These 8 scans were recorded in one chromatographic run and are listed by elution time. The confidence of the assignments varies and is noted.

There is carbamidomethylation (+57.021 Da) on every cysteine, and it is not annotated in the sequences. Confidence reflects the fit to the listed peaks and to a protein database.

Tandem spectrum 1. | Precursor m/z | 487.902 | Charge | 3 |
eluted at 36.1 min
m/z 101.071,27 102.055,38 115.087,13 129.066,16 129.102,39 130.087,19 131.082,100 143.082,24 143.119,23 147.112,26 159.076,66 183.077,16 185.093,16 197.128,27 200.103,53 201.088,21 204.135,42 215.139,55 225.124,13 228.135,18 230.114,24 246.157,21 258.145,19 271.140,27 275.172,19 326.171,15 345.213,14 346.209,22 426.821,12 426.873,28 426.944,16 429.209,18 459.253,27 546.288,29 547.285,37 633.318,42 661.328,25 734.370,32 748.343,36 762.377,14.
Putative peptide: SAAQAAAQ(deam)TNSNAAGK (0.90) or SAAQ(deam)AAAQTNSNAAGK (0.05)
Too few site-determining ions to place the modification firmly.
Formula: C57H96N20O25 | Calculated mass: 1460.6855 Da | Protein's organism: Homo sapiens | Neutral mass: 1460.684 Da | Residues whose order the peaks leave open: S1-A2, Q4-A5, A6-Q8, S11-N12
Peak identities (first sequence): 101.071: imm(Q) | 129.102: y1-H2O | 130.087: y1-NH3 | 131.082: a2 | 147.112: y1 | 159.076: b2 | 200.103: internal AAG | 204.135: y2 | 230.114: b3 | 258.145: y3-NH3 | 271.140: internal AAQ | 275.172: y3 | 346.209: y4 | 429.209: b5 | 547.285: y6 | 661.328: y7 | 762.377: y8

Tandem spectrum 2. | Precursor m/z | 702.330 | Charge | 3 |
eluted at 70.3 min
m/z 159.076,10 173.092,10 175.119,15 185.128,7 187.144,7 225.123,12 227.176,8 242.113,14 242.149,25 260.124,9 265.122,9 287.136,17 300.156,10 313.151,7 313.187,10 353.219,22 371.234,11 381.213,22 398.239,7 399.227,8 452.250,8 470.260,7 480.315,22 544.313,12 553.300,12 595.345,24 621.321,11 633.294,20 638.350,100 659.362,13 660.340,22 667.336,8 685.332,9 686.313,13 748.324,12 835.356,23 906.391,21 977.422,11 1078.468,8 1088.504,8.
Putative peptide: IQAAASTPTN(deam)ATAASDANTGDR (0.85)
Formula: C83H137N27O37 | Calculated mass: 2103.9669 Da | Protein's organism: Homo sapiens | Neutral mass: 2103.968 Da | Residues whose order the peaks leave open: I1-Q2, A4-A11, A17-D21
Peak identities: 175.119: y1 | 225.123: b2-NH3 | 242.113: internal AST-H2O | 242.149: b2 | 260.124: internal AST | 287.136: internal ANT | 300.156: internal TPT | 313.187: b3 | 633.294: y6 | 748.324: y7 | 835.356: y8 | 906.391: y9 | 977.422: y10 | 1078.468: y11

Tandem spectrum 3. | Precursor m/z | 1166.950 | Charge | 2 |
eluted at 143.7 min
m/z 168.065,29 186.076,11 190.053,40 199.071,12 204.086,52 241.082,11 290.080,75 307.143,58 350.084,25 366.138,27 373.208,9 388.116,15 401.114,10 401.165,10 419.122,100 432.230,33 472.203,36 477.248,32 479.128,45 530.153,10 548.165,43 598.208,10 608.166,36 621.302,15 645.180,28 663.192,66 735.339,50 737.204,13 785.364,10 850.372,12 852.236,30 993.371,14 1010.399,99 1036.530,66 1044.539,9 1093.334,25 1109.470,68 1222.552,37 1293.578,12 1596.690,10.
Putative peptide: (ac)-M(ox)CEEEDSTALVCDNGSGLCK (0.99)
Formula: C89H145N25O40S4 | Calculated mass: 2331.8964 Da | Protein's organism: Homo sapiens | Neutral mass: 2331.885 Da | Residues whose order the peaks leave open: S7-T8, G15-S16, G17-L18, C19-K20
Peak identities: 190.053: b1 | 290.080: internal CE | 307.143: y2 | 350.084: b2 | 373.208: internal STAL | 401.114: internal CEE-H2O | 419.122: internal CEE | 477.248: y4 | 479.128: b3 | 548.165: internal CEEE | 608.166: b4 | 621.302: y6 | 735.339: y7 | 737.204: b5 | 850.372: y8 | 852.236: b6 | 993.371: y9-NH3 | 1010.399: y9 | 1093.334: b9-H2O | 1109.470: y10 | 1222.552: y11 | 1293.578: y12 | 1596.690: y15

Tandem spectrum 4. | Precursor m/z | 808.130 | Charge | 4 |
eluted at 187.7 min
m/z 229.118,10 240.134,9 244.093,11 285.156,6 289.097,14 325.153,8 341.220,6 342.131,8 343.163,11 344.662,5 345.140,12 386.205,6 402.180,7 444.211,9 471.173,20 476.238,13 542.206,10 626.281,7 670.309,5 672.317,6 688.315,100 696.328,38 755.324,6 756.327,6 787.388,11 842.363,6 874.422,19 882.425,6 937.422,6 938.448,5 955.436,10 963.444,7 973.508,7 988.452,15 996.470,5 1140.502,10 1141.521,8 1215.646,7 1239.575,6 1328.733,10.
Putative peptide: Q(deam)KQEEESLGQVTDQVEVNAQNSVPDEEAK (0.40) or QKQ(deam)EEESLGQVTDQVEVNAQNSVPDEEAK (0.05)
Too few site-determining ions to place the modification firmly.
Neutral mass: 3228.491 Da
Peak identities (first sequence): 229.118: internal VE | 240.134: b2-H2O | 244.093: internal DQ | 285.156: internal GQV | 342.131: internal PDE | 343.163: internal DQV | 344.662: y6^2 | 345.140: internal TDQ | 386.205: b3 | 444.211: internal QVTD | 471.173: internal PDEE | 476.238: y4 | 626.281: b5-H2O | 670.309: y6-H2O | 688.315: y6 | 755.324: b6-H2O | 787.388: y7 | 842.363: b7-H2O | 874.422: y8 | 955.436: b8-H2O | 988.452: y9 | 1141.521: b10-NH3 | 1239.575: b11-H2O

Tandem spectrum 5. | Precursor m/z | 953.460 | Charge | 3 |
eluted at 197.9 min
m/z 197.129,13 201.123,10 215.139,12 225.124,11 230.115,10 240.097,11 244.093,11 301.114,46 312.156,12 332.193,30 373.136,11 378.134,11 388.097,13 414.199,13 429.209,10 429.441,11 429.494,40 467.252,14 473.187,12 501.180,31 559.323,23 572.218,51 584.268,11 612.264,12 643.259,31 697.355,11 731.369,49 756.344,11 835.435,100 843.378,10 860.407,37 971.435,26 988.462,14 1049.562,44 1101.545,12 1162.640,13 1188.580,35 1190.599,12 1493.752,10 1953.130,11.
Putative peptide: N(deam)GQLSTINGVAEQDELSLQEGDLNGQK (0.80) or NGQ(deam)LSTINGVAEQDELSLQEGDLNGQK (0.10)
Too few site-determining ions to place the modification firmly.
Protein's organism: Homo sapiens | Neutral mass: 2857.358 Da
Peak identities (first sequence): 301.114: b3 | 332.193: y3 | 373.136: internal EQD | 414.199: b4 | 429.209: y4-NH3 | 559.323: y5 | 584.268: b6-H2O | 697.355: b7-H2O | 731.369: y7 | 843.378: y8-NH3 | 860.407: y8 | 971.435: y9-NH3 | 988.462: y9 | 1101.545: y10 | 1188.580: y11

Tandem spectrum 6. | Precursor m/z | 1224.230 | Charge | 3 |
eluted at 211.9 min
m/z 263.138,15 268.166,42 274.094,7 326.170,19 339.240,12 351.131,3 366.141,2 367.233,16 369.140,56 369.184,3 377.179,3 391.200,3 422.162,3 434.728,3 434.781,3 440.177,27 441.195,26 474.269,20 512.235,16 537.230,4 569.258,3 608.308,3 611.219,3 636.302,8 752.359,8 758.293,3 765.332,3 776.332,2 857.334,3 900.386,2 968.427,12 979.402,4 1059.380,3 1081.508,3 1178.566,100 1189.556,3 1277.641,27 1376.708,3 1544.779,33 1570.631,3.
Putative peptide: QEQAPVEDAGPTGANEDDSDVPAVVPLSEYDAVER selected as M+1 (0.85)
Formula: C154H237N41O63 | Calculated mass: 3668.6602 Da | Protein's organism: Homo sapiens | Neutral mass: 3669.668 Da (M+1 peak) | Residues whose order the peaks leave open: Q1-A9, G10-V21, P22-A23, L27-S28, Y30-D31, A32-R35
Peak identities: 268.166: internal APV | 326.170: internal PVE | 367.233: internal VPAV | 369.140: b3-NH3 | 440.177: b4-NH3 | 441.195: y7^2 | 474.269: y4 | 512.235: internal PVEDA | 537.230: b5-NH3 | 569.258: internal PVEDAG | 636.302: b6-NH3 | 752.359: y6 | 765.332: b7-NH3 | 968.427: b9 | 1081.508: y9 | 1178.566: y10 | 1277.641: y11 | 1376.708: y12 | 1544.779: y14

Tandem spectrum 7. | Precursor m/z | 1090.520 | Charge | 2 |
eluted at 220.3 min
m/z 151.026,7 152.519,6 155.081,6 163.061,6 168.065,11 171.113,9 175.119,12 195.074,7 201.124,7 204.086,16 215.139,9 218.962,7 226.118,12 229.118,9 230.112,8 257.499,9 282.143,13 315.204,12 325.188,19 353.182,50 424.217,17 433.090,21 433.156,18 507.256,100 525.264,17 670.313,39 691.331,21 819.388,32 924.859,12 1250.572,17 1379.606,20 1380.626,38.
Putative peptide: (pyro)-QIGAATYIECSALQSENSVR (0.90)
Formula: C91H146N26O34S | Calculated mass: 2179.0215 Da | Protein's organism: Homo sapiens | Neutral mass: 2179.025 Da | Residues whose order the peaks leave open: Q1-G3, Y7-I8, C10-L13, S15-V19
Peak identities: 171.113: internal IG | 175.119: y1 | 282.143: b3 | 325.188: a4 | 353.182: b4 | 424.217: b5 | 507.256: b6-H2O | 525.264: b6 | 670.313: b7-H2O | 691.331: y6 | 819.388: y7 | 1250.572: y11 | 1379.606: y12

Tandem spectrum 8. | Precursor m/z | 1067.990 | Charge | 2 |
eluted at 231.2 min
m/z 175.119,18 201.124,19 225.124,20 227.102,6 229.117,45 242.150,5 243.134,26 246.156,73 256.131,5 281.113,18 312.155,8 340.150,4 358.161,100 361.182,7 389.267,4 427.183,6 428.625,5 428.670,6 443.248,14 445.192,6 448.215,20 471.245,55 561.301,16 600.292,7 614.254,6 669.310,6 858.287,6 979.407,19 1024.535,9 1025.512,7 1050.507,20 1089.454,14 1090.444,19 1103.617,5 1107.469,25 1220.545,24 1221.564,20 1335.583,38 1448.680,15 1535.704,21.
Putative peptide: (carb)-SLDIQSLDIQCEELSDAR (0.90)
Formula: C86H143N25O36S | Calculated mass: 2133.9848 Da | Protein's organism: Homo sapiens | Neutral mass: 2133.965 Da | Residues whose order the peaks leave open: S1-Q5, C11-E13
Peak identities: 175.119: y1 | 201.124: internal SL | 225.124: internal EL-H2O | 229.117: internal LD | 242.150: internal IQ | 243.134: internal EL | 246.156: y2 | 361.182: y3 | 445.192: internal ELSD | 448.215: y4 | 561.301: y5 | 600.292: b5 | 669.310: b6-H2O | 979.407: y8 | 1089.454: y9-H2O | 1090.444: y9-NH3 | 1107.469: y9 | 1220.545: y10 | 1335.583: y11 | 1448.680: y12 | 1535.704: y13

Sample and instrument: Sample origin: Homo sapiens. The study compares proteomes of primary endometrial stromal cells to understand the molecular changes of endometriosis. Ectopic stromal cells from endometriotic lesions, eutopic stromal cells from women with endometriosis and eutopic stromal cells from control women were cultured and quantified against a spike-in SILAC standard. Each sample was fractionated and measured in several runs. Sample conditions: material: eutopic endometrial stromal cells; clinical group: control (no endometriosis); method: SILAC spike-in standard, Q Exactive LC-MS/MS. Digestion was done with trypsin. Fragmentation was carried out by HCD.